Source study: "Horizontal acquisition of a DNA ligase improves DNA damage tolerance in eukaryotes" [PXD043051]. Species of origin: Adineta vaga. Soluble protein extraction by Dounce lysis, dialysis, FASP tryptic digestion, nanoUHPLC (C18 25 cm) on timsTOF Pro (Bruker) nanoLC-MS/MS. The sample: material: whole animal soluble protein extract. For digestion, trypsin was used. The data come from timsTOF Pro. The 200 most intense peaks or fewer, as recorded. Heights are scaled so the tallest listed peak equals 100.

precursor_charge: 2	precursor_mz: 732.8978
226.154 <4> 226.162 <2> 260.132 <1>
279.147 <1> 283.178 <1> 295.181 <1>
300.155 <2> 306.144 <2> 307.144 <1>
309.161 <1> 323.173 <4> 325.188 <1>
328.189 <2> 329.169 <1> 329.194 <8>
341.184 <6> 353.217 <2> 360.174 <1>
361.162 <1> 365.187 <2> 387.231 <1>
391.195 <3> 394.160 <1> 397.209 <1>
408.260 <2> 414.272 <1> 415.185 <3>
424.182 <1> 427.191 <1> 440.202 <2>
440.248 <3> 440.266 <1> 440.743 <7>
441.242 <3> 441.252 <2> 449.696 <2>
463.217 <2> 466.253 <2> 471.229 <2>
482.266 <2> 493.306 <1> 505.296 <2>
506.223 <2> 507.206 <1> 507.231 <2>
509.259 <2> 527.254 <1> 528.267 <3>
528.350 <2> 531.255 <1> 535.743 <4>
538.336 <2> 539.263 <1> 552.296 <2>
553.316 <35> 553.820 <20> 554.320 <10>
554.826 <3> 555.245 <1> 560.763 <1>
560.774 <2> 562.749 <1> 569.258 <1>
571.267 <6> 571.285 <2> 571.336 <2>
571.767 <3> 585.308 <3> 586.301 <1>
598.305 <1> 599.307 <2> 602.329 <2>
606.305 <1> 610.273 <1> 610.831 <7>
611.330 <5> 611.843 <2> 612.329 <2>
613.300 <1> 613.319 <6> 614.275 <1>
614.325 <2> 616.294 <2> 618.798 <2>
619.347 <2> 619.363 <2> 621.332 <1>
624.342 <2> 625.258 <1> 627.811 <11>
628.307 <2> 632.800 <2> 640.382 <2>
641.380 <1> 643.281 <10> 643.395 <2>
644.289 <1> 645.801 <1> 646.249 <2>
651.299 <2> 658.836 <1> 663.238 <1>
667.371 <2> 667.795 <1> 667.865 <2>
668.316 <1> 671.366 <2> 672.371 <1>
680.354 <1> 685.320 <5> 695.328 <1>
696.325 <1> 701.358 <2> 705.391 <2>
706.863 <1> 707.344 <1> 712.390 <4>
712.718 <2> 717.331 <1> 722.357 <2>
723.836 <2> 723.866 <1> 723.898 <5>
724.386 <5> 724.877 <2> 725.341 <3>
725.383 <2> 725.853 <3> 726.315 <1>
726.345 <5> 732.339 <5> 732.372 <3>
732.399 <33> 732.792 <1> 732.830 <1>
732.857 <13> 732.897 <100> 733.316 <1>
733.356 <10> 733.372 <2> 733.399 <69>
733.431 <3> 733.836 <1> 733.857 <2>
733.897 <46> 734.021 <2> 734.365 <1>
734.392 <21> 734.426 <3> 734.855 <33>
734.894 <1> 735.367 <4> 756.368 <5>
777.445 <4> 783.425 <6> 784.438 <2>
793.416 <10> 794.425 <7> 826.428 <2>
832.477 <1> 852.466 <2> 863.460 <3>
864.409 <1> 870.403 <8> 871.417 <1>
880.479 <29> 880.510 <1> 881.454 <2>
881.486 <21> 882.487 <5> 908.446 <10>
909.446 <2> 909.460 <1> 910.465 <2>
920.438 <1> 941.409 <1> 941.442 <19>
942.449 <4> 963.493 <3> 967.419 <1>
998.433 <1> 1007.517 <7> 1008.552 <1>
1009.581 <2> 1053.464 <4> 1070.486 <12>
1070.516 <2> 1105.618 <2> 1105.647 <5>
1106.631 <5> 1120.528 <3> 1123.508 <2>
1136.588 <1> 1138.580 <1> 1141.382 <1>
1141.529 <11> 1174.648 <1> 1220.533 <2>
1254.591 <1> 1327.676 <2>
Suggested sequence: MLDPKPAVFHPGR
Confidence: firm, 99%
Theoretical neutral mass: 1463.7707 Da
Share of listed intensity explained: 32%
Backbone bonds with an ion: 9 of 12
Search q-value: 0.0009
Observed mass: 1463.781 Da
Order not fixed by the main ion series: P4-K5, P11-R13
Fragment assignments: 732.897: precursor^2 | 553.316: y10^2 | 880.479: y8 | 881.486: y8 iso1 | 553.820: y10^2 iso1 | 554.320: y10^2 iso2 | 329.194: y3 | 610.831: y11^2 | 440.743: y8^2 | 341.184: internal-DPK | 783.425: y7 | 613.319: y5 | 882.487: y8 iso2 | 724.386: precursor-NH3^2 | 611.330: y11^2 iso1 | 712.390: y6 | 585.308: b5 | 863.460: y8-NH3 | 554.826: y10^2 iso3 | 441.242: y8^2 iso1 | 667.371: y12^2 | 614.325: y5 iso1 | 1105.618: y10 | 466.253: y4 | 640.382: internal-PKPAVF | 852.466: b8 | 552.296: internal-PAVFH | 1136.588: b10 | 641.380: internal-PKPAVF iso1